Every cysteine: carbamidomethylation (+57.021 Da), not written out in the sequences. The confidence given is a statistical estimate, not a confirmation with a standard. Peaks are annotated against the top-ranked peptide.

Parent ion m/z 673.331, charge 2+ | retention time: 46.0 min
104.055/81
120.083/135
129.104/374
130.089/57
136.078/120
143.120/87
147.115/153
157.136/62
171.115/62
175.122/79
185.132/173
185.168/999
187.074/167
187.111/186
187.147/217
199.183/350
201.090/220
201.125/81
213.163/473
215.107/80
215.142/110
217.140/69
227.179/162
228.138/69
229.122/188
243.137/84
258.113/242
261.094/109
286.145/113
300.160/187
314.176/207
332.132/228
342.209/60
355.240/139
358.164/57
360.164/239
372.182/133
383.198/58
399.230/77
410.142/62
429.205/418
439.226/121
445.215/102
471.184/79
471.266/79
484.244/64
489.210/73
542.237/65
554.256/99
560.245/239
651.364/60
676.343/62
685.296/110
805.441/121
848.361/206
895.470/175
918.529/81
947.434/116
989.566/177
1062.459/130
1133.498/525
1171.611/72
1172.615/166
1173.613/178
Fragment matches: 147.115 = y1, 439.226 = y3, 554.256 = y4, 685.296 = y5, 848.361 = y6, 947.434 = y7, 1062.459 = y8, 1133.498 = y9, 213.163 = b2, 399.230 = b4, 129.104 = y1-H2O, 130.089 = y1-NH3, 185.168 = a2, 286.145 = internal VAD, 410.142 = internal YMD, 104.055 = imm M, 136.078 = imm Y
Proposed sequence: LVADVYMDYEK
P(correct): 0.99
PTMs: none | Theoretical neutral mass: 1344.6272 Da | Bond coverage: 8 of 10 | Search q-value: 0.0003 | Protein match: ATP-dependent DNA helicase (pcrA, A0A2X0S2N2) | Location: 172-182 | Order not fixed by the main ion series: L1-V2, Y9-E10
Probably mixed in: GEAVAIIETTDVK (2+), giving 187.074 = b2, 258.113 = b3, 805.441 = y7, 918.529 = y8, 989.566 = y9

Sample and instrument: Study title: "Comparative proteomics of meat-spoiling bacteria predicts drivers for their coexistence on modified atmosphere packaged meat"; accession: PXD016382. Sample conditions: material: bacterial cells; medium: meat simulation medium; time: exponential growth phase. The peptides result from digestion with trypsin. Run on Q Exactive HF-X, fragmented with HCD.